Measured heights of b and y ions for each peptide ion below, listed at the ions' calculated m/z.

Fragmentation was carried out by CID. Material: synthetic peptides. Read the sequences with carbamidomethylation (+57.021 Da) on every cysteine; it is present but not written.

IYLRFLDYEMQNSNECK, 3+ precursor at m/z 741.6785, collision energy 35
218.5967:1 y3^2
277.1547:32 b2
307.1435:79 y2
347.2078:8 b5^2
376.1556:22 y6^2
390.2387:44 b3
436.1860:48 y3
440.1849:54 y7^2
461.2633:23 b7^2
505.7051:126 y8^2
542.7949:67 b8^2
546.3398:43 b4
550.2290:132 y4
570.2264:66 y9^2
607.3162:190 b9^2
637.2610:182 y5
651.7581:157 y10^2
672.8365:183 b10^2
693.4083:145 b5
709.2715:999 y11^2
751.3040:234 y6
765.8136:51 y12^2
793.8872:130 b12^2
806.4923:135 b6
837.4033:120 b13^2
839.3478:74 y13^2
879.3625:202 y7
894.4247:137 b14^2
917.3984:47 y14^2
921.5193:191 b7
958.9460:256 b15^2
973.9404:82 y15^2
1010.4030:94 y8
1038.9613:102 b16^2
1055.4720:27 y16^2
1084.5826:105 b8
1139.4456:41 y9
1213.6252:170 b9
1302.5089:6 y10
1344.6656:47 b10
1417.5359:7 y11
1472.7242:19 b11
1530.6199:1 y12
1586.7672:1 b12

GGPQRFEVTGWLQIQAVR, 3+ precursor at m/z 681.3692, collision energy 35
212.1030:4 b3
237.1452:4 y4^2
274.1874:173 y2
293.6872:4 y5^2
322.1692:3 b6^2
340.1616:10 b4
345.2245:376 y3
357.7165:36 y6^2
386.6905:15 b7^2
414.2585:76 y7^2
436.2247:49 b8^2
473.2831:457 y4
486.7485:126 b9^2
496.2627:20 b5
507.2982:90 y8^2
515.2593:100 b10^2
535.8089:82 y9^2
586.3328:569 y10^2
586.3671:569 y5
608.2989:406 b11^2
635.8669:45 y11^2
643.3311:69 b6
664.8409:999 b12^2
700.3882:10 y12^2
714.4257:775 y6
728.8702:531 b13^2
772.3737:51 b7
785.4122:682 b14^2
827.5098:345 y7
849.4415:823 b15^2
851.9730:41 y14^2
871.4421:115 b8
884.9601:789 b16^2
916.0023:30 y15^2
934.4943:980 b17^2
964.5287:13 y16^2
972.4897:81 b9
993.0394:10 y17^2
1013.5891:99 y8
1029.5112:98 b10
1070.6106:101 y9
1171.6582:28 y10
1215.5906:67 b11
1270.7267:4 y11
1328.6746:53 b12
1399.7692:2 y12
1456.7332:1 b13
1569.8173:2 b14
1768.9130:1 b16

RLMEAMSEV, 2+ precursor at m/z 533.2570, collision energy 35
247.1288:68 y2
270.1924:26 b2
301.1600:14 b5^2
334.1609:242 y3
366.6802:86 b6^2
401.2329:217 b3
410.1962:57 b7^2
465.2014:782 y4
474.7175:999 b8^2
601.3126:139 b5
665.2811:28 y6
732.3531:546 b6
796.3215:11 y7
819.3851:290 b7
948.4277:464 b8

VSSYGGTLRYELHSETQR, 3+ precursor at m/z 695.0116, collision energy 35
267.1375:16 y4^2
274.1397:41 b3
303.1775:30 y2
379.1830:181 y6^2
404.2252:81 y3
435.7250:122 y7^2
437.2031:33 b4
461.2431:14 b9^2
494.2245:20 b5
500.2463:33 y8^2
533.2678:135 y4
542.7747:35 b10^2
551.2460:80 b6
607.2960:81 b11^2
620.2998:475 y5
652.2937:145 b7
663.8381:236 b12^2
716.3706:78 y11^2
732.3675:165 b13^2
757.3588:149 y6
765.3777:24 b8
766.8944:15 y12^2
795.4052:258 y13^2
823.9159:657 y14^2
840.4048:48 b15^2
870.4428:82 y7
905.4476:487 y15^2
921.4789:12 b9
948.9636:999 y16^2
999.4854:13 y8
1084.5422:6 b10
1162.5487:54 y9
1213.5848:84 b11
1326.6688:63 b12

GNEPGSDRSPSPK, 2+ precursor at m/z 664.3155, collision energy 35
244.1656:65 y2
301.1143:21 b3
331.1976:8 y3
336.1954:3 y6^2
393.7089:1 y7^2
398.1670:5 b4
428.2504:24 y4
437.2249:9 y8^2
450.6939:1 b9^2
455.1885:4 b5
465.7356:11 y9^2
514.2620:999 y10^2
515.2824:39 y5
542.2205:13 b6
542.7363:13 b11^2
578.7833:77 y11^2
591.2627:22 b12^2
635.8047:16 y12^2
657.2474:34 b7
671.3835:117 y6
786.4105:20 y7
813.3486:32 b8
873.4424:24 y8
900.3806:52 b9
930.4639:39 y9
997.4333:13 b10
1027.5167:189 y10
1084.4653:158 b11
1156.5593:4 y11
1181.5182:6 b12

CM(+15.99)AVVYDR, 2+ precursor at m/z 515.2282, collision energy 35
175.1190:77 y1
290.1459:98 y2
308.0733:278 b2
326.1767:2 y5^2
379.1104:263 b3
435.2129:26 y7^2
453.2092:556 y3
478.1789:407 b4
552.2776:999 y4
577.2473:164 b5
651.3461:456 y5
722.3832:996 y6
740.3106:36 b6
855.3375:67 b7
869.4186:25 y7

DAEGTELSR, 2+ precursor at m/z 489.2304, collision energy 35
175.1190:40 y1
187.0713:310 b2
262.1510:267 y2
303.1663:3 y5^2
316.1139:303 b3
331.6770:3 y6^2
373.1354:68 b4
375.2350:195 y3
396.1983:380 y7^2
431.7169:39 y8^2
474.1831:112 b5
504.2776:309 y4
603.2256:74 b6
605.3253:187 y5
662.3468:999 y6
716.3098:108 b7
791.3893:411 y7
803.3417:51 b8
862.4265:1 y8

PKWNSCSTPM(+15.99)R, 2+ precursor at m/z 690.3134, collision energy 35
226.1550:223 b2
304.1471:1 y5^2
307.1583:40 b5^2
322.1544:4 y2
384.1624:14 y6^2
387.1736:19 b6^2
412.2343:255 b3
419.2071:328 y3
427.6784:17 y7^2
481.2134:22 b8^2
520.2548:101 y4
526.2772:91 b4
529.7398:16 b9^2
577.7395:37 y9^2
603.2575:59 b10^2
607.2868:208 y5
613.3093:122 b5
641.7870:472 y10^2
767.3174:203 y6
773.3399:103 b6
854.3495:386 y7
860.3719:101 b7
961.4196:315 b8
968.3925:485 y8
1058.4724:14 b9
1154.4717:999 y9
1205.5078:71 b10
1282.5667:17 y10

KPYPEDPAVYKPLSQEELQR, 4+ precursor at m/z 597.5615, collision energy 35
175.1190:11 y1
195.1128:2 b3^2
226.1550:28 b2
273.1557:7 y4^2
303.1775:56 y2
308.1605:2 b5^2
337.6770:30 y5^2
365.6740:10 b6^2
389.2183:37 b3
401.7063:43 y6^2
409.8946:3 y10^3
414.2003:174 b7^2
416.2616:154 y3
430.2239:2 b11^3
445.2223:19 y7^2
449.7189:293 b8^2
462.5748:4 b12^3
464.2490:42 y11^3
486.2711:15 b4
497.2718:296 y12^3
499.2531:377 b9^2
500.2695:291 b13^3
520.9509:9 y13^3
529.2802:41 b14^3
545.3042:203 y4
550.2908:43 y9^2
553.3018:573 y14^3
571.9664:41 b15^3
580.7848:62 b10^2
591.6441:5 y15^3
614.3383:59 y10^2
614.9806:216 b16^3
615.3137:216 b5
634.6583:3 y16^3
644.8323:52 b11^2
657.9948:105 b17^3
667.0092:13 y17^3
674.3468:192 y5
695.8699:999 y11^2
721.3636:66 y18^3
730.3406:283 b6
738.3757:58 b19^3
745.4041:921 y12^2
749.9006:110 b13^2
753.7146:7 y19^3
780.9227:108 y13^2
793.4167:156 b14^2
802.4053:21 y6
827.3934:12 b7
829.4490:63 y14^2
857.4460:197 b15^2
886.9625:6 y15^2
889.4374:4 y7
898.4305:209 b8
921.9673:74 b16^2
951.4838:1 y16^2
986.4885:93 b17^2
997.4989:47 b9
1043.0306:1 b18^2
1081.5419:1 y18^2
1099.5742:8 y9
1160.5623:14 b10

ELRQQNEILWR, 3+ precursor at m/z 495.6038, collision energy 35
175.1190:87 y1
181.1028:11 y2^2
200.1212:43 b3^2
237.6448:34 y3^2
243.1339:61 b2
264.1505:7 b4^2
294.1868:75 y4^2
328.1797:15 b5^2
361.1983:188 y2
385.2012:62 b6^2
399.2350:51 b3
449.7225:155 b7^2
474.2823:999 y3
479.7589:115 y7^2
506.2645:82 b8^2
527.2936:52 b4
543.7881:23 y8^2
562.8066:79 b9^2
587.3664:362 y4
621.8387:191 y9^2
655.3522:143 b5
678.3807:72 y10^2
716.4090:105 y5
769.3951:8 b6
830.4519:23 y6
898.4377:20 b7
1011.5218:5 b8
1086.5691:2 y8
1124.6058:1 b9

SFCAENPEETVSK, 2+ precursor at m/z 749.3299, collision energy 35
234.1448:77 y2
235.1077:20 b2
333.2133:56 y3
395.1384:218 b3
395.2031:218 y7^2
434.2609:170 y4
452.2245:18 y8^2
466.1755:113 b4
552.2644:11 y10^2
563.3035:98 y5
595.2181:264 b5
632.2797:999 y11^2
692.3461:295 y6
709.2610:343 b6
789.3989:994 y7
806.3138:23 b7
903.4418:872 y8
935.3564:57 b8
1032.4844:579 y9
1064.3989:132 b9
1103.5215:518 y10
1165.4467:60 b10
1263.5521:112 y11
1264.5150:169 b11
1351.5471:114 b12

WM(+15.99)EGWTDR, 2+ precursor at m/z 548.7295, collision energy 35
175.1190:68 y1
289.1401:3 y4^2
290.1459:100 y2
334.1220:308 b2
382.1721:12 y6^2
391.1936:531 y3
455.6898:35 y7^2
463.1646:116 b3
520.1860:138 b4
577.2729:112 y4
634.2944:304 y5
706.2654:49 b5
763.3369:999 y6
807.3130:13 b6
910.3723:125 y7
922.3400:56 b7

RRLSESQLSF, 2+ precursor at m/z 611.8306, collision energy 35
253.1183:272 y2
313.2095:146 b2
321.6877:329 b5^2
365.2037:172 b6^2
366.2024:84 y3
426.2935:48 b3
429.2330:999 b7^2
485.7751:823 b8^2
513.3256:56 b4
529.2911:905 b9^2
533.7800:4 y9^2
581.2930:72 y5
642.3682:253 b5
710.3356:12 y6
729.4002:45 b6
797.3676:46 y7
857.4588:98 b7
910.4517:47 y8
970.5428:39 b8
1057.5748:8 b9
1066.5527:64 y9